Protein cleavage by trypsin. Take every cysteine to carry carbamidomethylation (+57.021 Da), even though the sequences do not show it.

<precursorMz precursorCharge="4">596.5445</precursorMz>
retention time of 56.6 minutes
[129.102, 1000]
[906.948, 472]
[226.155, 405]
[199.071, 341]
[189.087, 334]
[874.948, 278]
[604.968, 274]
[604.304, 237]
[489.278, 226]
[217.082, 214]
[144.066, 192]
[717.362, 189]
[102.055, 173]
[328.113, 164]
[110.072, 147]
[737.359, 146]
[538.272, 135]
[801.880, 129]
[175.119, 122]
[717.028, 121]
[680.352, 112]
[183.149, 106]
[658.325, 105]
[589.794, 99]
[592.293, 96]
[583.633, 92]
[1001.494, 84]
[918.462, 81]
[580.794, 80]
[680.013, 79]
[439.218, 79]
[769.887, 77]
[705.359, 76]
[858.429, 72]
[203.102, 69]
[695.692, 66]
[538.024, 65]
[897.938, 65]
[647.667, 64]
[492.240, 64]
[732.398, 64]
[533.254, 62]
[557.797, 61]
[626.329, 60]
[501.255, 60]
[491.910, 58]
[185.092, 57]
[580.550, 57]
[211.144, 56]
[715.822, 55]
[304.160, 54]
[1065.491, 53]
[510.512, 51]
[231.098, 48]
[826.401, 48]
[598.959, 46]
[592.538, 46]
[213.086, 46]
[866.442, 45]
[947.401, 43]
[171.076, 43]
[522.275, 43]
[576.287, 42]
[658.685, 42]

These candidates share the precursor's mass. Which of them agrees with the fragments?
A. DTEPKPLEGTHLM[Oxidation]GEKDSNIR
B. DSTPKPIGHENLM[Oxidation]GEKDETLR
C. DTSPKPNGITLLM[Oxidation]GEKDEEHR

Answer A: DTEPKPLEGTHLM[Oxidation]GEKDSNIR. In terms of matched b and y ions, the counts are 19 for A, 2 for B and 4 for C.

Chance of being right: 0.99
Peak identities: 906.948 [y(16)^2] | 226.155 [int. PK] | 199.071 [b(2)-18] | 189.087 [a(2)] | 874.948 [y(16)-64^2] | 604.968 [y(16)^3] | 604.304 [y(5)] | 489.278 [y(4)] | 217.082 [b(2)] | 102.055 [imm. E] | 328.113 [b(3)-18] | 110.072 [imm. H] | 737.359 [y(13)^2] | 801.880 [y(14)^2] | 175.119 [y(1)] | 680.352 [y(18)^3 isotope] | 183.149 [int. PL-28] | 658.325 [y(11)^2] | 589.794 [y(10)^2] | 592.293 [precursor-17^4] | 1001.494 [y(9)-64] | 918.462 [y(8)] | 580.794 [y(10)-18^2] | 680.013 [y(18)^3] | 439.218 [y(11)^3] | 705.359 [y(13)-64^2] | 858.429 [y(15)^2] | 203.102 [int. TE-28] | 897.938 [y(16)-18^2] | 647.667 [y(17)^3] | 492.240 [y(13)^3 isotope] | 732.398 [y(6)] | 533.254 [y(9)^2] | 557.797 [y(10)-64^2] | 626.329 [y(11)-64^2] | 501.255 [y(9)-64^2] | 491.910 [y(13)^3] | 211.144 [int. PL] | 1065.491 [y(9)] | 231.098 [int. TE] | 213.086 [int. TE-18]